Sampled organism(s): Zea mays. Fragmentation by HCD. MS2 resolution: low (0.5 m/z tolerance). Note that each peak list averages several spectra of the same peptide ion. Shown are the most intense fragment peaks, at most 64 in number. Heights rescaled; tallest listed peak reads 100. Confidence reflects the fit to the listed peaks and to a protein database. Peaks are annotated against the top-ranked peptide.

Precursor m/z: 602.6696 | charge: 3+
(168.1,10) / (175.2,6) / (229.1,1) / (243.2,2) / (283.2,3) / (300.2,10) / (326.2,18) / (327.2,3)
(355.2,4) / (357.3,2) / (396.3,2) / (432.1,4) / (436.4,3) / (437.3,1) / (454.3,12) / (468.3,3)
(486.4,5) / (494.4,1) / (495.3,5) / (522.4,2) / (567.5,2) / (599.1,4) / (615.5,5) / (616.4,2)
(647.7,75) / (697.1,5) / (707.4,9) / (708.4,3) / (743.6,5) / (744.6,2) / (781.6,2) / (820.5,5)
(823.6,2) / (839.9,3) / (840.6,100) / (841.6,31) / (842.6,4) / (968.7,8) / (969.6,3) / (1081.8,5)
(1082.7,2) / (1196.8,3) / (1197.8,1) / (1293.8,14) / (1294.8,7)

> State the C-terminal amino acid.
Arginine (R).

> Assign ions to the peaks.
168.1  b2-H2O
175.2  y1
300.2  b3-NH3
432.1  y11(3+)
486.4  y4
495.3  b5-H2O
599.1  y10(2+)
615.5  y5
616.4  y5 M+1
647.7  y11(2+)
697.1  y12(2+)
707.4  b7-H2O
743.6  y6
744.6  y6 M+1
820.5  b8-H2O
823.6  y7-NH3
840.6  y7
841.6  y7 M+1
968.7  y8
969.6  y8 M+1
1081.8  y9
1082.7  y9 M+1
1196.8  y10
1197.8  y10 M+1
1293.8  y11
1294.8  y11 M+1

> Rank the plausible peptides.
QGMPVPDLKPQEVLVR, probability 0.99